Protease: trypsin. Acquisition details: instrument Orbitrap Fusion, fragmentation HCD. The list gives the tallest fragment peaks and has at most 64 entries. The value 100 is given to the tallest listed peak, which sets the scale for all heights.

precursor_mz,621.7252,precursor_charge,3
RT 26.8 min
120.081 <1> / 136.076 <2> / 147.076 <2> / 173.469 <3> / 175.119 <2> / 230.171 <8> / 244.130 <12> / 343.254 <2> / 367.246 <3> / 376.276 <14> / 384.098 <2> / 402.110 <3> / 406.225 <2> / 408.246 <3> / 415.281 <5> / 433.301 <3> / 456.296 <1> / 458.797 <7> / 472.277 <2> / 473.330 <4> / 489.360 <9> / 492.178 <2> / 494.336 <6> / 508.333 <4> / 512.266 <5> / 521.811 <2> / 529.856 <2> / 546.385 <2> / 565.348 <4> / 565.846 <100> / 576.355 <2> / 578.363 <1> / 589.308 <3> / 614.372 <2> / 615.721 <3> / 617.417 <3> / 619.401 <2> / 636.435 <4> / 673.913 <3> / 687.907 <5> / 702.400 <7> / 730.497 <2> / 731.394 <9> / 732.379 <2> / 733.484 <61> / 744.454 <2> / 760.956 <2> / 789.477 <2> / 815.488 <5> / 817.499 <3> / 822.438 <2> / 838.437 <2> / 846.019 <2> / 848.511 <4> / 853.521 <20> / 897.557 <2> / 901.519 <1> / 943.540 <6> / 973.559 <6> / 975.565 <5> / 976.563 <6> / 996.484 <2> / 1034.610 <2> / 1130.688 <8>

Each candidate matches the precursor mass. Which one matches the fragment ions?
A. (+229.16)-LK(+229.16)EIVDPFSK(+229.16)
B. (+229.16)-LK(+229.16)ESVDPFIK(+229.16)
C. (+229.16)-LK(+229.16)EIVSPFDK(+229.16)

(+229.16)-LK(+229.16)ESVDPFIK(+229.16), candidate B. Totals of matched b and y ions: 6 for A, 17 for B and 6 for C.

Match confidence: confident
Assigned peaks: {"y1": 376.28, "y2": 489.36, "y3": 636.44, "y4": 733.48, "y4²⁺": 367.25, "y5": 848.51, "y7": 1034.61, "y9²⁺": 760.96, "b1": 343.25, "b3²⁺": 415.28, "b4²⁺": 458.80, "b5²⁺": 508.33, "b6": 1130.69, "b6²⁺": 565.85, "b7²⁺": 614.37, "b8²⁺": 687.91, "b9²⁺": 744.45, "y3-NH3": 619.40, "precursor-H2O³⁺": 615.72, "imm F": 120.08, "intact tag": 230.17}